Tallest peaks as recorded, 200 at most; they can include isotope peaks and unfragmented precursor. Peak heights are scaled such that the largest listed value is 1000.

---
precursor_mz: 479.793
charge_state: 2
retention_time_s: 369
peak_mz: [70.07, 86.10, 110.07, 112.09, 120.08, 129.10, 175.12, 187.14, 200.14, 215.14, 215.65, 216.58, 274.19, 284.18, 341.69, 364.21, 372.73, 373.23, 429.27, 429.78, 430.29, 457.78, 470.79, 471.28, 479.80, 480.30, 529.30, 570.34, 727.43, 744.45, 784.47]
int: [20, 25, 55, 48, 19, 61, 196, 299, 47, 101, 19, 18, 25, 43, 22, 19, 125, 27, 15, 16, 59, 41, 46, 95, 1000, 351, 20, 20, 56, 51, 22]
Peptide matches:
  TIAKDVRR: 95%
Modifications: none | Calculated monoisotopic mass: 957.5720 Da | Backbone bonds with an ion: 4 of 7 | From protein: DNA gyrase subunit A (gyrA, Q0RUP1) | Position in protein: 785-792 | Observed mass: 957.571 Da | Residues the ladder does not order: A3-D5, V6-R7
Peak identities:
175.12 y1
430.29 y3
744.45 y6
372.73 y6++
429.27 y7++
215.14 b2
529.30 b5
784.47 b7
727.43 y6-NH3
364.21 y6-NH3++
187.14 a2
470.79 precursor-H2O++
471.28 precursor-NH3++
479.80 precursor++
200.14 internal AK
86.10 immonium L/I
112.09 immonium R-NH3
373.23 y6++ M+1
480.30 precursor++ M+1

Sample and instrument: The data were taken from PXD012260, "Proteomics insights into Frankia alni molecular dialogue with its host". The origin of the sample is Frankia alni ACN14a. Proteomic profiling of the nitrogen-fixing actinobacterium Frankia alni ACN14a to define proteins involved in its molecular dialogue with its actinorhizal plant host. enzyme=trypsin. Instrument = Q Exactive.